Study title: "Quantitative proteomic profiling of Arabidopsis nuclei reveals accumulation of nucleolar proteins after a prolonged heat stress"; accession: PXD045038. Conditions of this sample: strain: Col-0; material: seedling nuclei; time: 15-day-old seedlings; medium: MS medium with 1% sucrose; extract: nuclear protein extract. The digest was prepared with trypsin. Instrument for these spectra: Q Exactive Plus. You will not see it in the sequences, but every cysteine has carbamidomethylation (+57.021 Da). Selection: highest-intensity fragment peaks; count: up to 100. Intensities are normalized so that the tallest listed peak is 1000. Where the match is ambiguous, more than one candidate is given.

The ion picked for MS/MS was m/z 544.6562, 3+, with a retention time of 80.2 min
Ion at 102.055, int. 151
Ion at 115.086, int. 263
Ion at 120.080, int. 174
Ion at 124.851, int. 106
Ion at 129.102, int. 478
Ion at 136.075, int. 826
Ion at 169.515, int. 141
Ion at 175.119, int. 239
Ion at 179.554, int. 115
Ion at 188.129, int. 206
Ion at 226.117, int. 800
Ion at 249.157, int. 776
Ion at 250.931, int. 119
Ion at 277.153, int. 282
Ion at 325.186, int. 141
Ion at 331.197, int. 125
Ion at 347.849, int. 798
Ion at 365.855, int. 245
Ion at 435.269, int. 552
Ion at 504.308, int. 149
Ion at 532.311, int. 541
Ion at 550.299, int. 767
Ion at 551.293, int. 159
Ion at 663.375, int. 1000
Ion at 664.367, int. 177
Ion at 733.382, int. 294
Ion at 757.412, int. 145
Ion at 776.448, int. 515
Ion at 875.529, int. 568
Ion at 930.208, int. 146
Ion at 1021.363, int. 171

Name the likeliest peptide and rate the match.
YLVGVPQVLLDFIR [0.99]

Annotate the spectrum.
175.119 = y1 +R | 435.269 = y3 +FI | 550.299 = y4 +D | 663.375 = y5 +L | 776.448 = y6 +L | 875.529 = y7 +V | 277.153 = b2 +YL | 532.311 = b5 +VGV | 757.412 = b7 +PQ | 249.157 = a2 | 226.117 = int(PQ) | 325.186 = int(VPQ) | 120.080 = imm(F) | 136.075 = imm(Y)

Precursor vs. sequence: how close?
By calculation the m/z is 544.6555, which means an error of +1.3 ppm.

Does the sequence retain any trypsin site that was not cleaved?
Zero.

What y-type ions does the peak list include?
y1, y3, y4, y5, y6 and y7.

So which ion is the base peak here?
m/z 663.375 is due to y5, that is, the last 5 residues (LDFIR), charge 1+.